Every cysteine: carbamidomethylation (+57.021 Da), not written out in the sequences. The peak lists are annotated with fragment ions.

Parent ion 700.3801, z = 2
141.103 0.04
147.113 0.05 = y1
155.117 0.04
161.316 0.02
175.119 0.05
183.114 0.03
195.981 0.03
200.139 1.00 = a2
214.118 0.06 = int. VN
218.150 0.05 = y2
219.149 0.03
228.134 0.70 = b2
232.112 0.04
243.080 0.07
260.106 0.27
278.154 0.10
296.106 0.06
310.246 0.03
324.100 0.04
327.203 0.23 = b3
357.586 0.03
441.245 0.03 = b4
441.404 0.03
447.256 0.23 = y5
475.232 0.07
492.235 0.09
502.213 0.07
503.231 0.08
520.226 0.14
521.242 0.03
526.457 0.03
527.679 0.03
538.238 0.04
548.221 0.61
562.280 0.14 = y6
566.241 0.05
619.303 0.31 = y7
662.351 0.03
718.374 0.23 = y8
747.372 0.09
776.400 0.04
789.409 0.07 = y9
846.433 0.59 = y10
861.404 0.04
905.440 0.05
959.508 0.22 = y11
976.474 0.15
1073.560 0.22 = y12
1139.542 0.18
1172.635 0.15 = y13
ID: NIVNLGAVGN(deam)GTAAK 0.99
Elemental formula: C59H102N18O21
Intensity explained: 61%
Protein: Probable 3-hydroxyisobutyrate dehydrogenase, mitochondrial (B0250.5, Q9XTI0)
Species: Caenorhabditis elegans
Neutral mass: 1398.746 Da

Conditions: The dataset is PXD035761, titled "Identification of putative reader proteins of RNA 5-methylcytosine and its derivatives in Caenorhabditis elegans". The sample analysed here came from Caenorhabditis elegans. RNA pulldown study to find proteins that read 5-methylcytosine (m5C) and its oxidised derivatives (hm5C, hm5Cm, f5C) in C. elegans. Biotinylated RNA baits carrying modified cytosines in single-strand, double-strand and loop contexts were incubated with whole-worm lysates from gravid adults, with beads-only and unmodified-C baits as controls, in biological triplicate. The sample: material: whole worm lysate, RNA bait pulldown; time: gravid adult; medium: NGM plates with E. coli HB101. Digestion protease: trypsin. Instrument of acquisition: Q Exactive. Multiply charged fragments may be listed at their singly charged m/z, since the data were charge-deconvoluted.